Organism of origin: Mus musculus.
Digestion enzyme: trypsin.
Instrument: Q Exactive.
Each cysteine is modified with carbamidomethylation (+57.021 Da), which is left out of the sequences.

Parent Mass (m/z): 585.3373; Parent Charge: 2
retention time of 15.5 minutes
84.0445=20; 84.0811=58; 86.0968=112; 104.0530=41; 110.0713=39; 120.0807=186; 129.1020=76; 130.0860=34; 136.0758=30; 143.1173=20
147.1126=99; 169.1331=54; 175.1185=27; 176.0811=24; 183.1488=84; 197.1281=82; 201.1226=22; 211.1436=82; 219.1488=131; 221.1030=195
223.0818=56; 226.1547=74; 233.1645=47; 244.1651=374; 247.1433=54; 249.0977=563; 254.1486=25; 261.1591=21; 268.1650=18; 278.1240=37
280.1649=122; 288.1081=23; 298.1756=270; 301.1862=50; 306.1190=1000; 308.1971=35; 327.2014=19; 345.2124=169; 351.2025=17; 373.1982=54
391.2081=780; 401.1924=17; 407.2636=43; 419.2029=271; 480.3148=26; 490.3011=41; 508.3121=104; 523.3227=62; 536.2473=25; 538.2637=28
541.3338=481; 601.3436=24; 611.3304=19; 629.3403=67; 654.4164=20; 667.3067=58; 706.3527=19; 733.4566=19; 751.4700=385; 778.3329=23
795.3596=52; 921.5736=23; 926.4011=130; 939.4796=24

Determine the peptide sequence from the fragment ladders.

The neutral mass is 1168.660 Da for the 2+ precursor at m/z 585.3373.

y series, C-terminal end first, starting from the mass of water plus a proton (19.018):
y1 147.1126: +128.0948 = K
y2 244.1651: +97.0525 = P
y3 345.2124: +101.0473 = T
y5 541.3338: +196.1214 = a gap that could be P + V
y6 654.4164: +113.0826 = L/I
y7 751.4700: +97.0536 = P
y9 921.5736: +170.1036 = a gap that could be A + V, or G + L/I
The whole peptide (MH+) lies 248.09 above the last y ion, matching a gap that could be M(+15.99) + T

Reading from the N-terminal end, the b series starts at a proton (1.007):
b2 249.0977: +248.0904 = a gap that could be M(+15.99) + T
b3 306.1190: +57.0213 = G
b4 419.2029: +113.0839 = L/I
b6 629.3403: +210.1374 = a gap that could be L/I + P

What the steps support is [248.0904 Da]GLPL[196.1214 Da]TPK; they leave the rest open. Mass does not tell L from I, so L stands for either.

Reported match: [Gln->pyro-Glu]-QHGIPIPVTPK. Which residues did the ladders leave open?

The gap of 248.0904 is [Gln->pyro-Glu]-QH, calculated 248.091.
The gap of 196.1214 is PV, calculated 196.121.
Peptide mass: 1168.660 Da (calculated).

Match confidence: 99%
Annotation: 147.1126 is y1, 244.1651 is y2, 345.2124 is y3, 541.3338 is y5, 654.4164 is y6, 751.4700 is y7, 921.5736 is y9, 249.0977 is b2, 306.1190 is b3, 419.2029 is b4, 629.3403 is b6, 129.1020 is y1-H2O, 130.0860 is y1-NH3, 226.1547 is y2-H2O, 327.2014 is y3-H2O, 523.3227 is y5-H2O, 733.4566 is y7-H2O, 288.1081 is b3-H2O, 401.1924 is b4-H2O, 611.3304 is b6-H2O, 84.0445 is a1, 221.1030 is a2, 278.1240 is a3, 391.2081 is a4, 601.3436 is a6, 169.1331 is int. PV-CO, 183.1488 is int. IP-CO, 197.1281 is int. PV, 201.1226 is int. VT, 211.1436 is int. IP, 268.1650 is int. GIP, 280.1649 is int. PVT-H2O, 298.1756 is int. PVT, 308.1971 is int. PIP, 407.2636 is int. PIPV, 508.3121 is int. PIPVT, 84.0811 is imm(K-NH3), 86.0968 is imm(L/I), 110.0713 is imm(H)